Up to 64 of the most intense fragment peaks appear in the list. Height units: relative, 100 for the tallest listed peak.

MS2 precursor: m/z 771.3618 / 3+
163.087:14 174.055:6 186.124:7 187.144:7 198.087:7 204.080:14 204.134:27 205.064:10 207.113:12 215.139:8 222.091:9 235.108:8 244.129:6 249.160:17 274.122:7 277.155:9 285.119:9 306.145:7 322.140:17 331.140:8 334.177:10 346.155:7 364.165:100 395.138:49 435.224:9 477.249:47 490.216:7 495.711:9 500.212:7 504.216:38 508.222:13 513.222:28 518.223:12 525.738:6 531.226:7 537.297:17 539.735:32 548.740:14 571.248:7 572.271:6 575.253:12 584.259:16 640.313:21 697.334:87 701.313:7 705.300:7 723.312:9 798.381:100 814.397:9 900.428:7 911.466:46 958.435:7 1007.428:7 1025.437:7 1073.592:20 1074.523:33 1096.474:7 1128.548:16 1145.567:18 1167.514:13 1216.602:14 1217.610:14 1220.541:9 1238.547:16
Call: M(ox)GW(kyn)LGGTSNTAAAYLTGYLC(cam)GK (90%)
Mods: oxidation on M1, oxidation to kynurenine on W3 and carbamidomethylation on C20
Molecular formula: C100H154N26O33S2
Theoretical neutral mass: 2311.0613 Da
Matched intensity: 72%
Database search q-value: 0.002
Organism: Methanothermobacter thermautotrophicus
Observed mass: 2311.064 Da
Explained peaks: 364.17 = y3 | 798.38 = y7 | 697.33 = y6 | 395.14 = b3 | 477.25 = y4 | 911.47 = y8 | 1074.52 = y9 | 204.13 = y2 | 640.31 = y5 | 1145.57 = y10 | 322.14 = int TGY | 249.16 = int YL-CO | 1238.55 = b13 | 1128.55 = y10-NH3 | 1217.61 = y11 isotope | 1216.60 = y11 | 1167.51 = b12 | 508.22 = b4 | 207.11 = int AY-CO | 334.18 = int GYL | 205.06 = b2 | 1220.54 = b13-H2O | 723.31 = b7 | 277.16 = int YL | 435.22 = int YLTG | 215.14 = int LT | 331.14 = b3-CH4SO | 235.11 = int AY | 186.12 = y2-H2O | 1007.43 = b10-H2O | 490.22 = b4-H2O | 1025.44 = b10 | 1096.47 = b11 | 274.12 = int LC(cam) | 187.14 = int LT-CO | 705.30 = b7-H2O | 346.16 = y3-H2O | 306.15 = int AAY | 244.13 = int TAA

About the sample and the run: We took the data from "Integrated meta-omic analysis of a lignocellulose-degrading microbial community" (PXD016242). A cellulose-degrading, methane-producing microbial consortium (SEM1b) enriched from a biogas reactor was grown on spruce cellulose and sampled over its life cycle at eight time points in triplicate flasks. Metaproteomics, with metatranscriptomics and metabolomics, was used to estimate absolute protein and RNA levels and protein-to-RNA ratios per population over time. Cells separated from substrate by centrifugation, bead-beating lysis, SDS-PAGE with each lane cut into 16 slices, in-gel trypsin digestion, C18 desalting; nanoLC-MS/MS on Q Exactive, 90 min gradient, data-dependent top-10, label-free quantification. Recorded for this sample: organism: SEM1b microbial consortium (Ruminiclostridium thermocellum, Coprothermobacter proteolyticus, Methanothermobacter thermautotrophicus and others); material: cells from culture; medium: spruce cellulose medium; time: 13 h. Enzymatic digestion was performed using trypsin. Fragmentation by HCD; spectra measured on Q Exactive.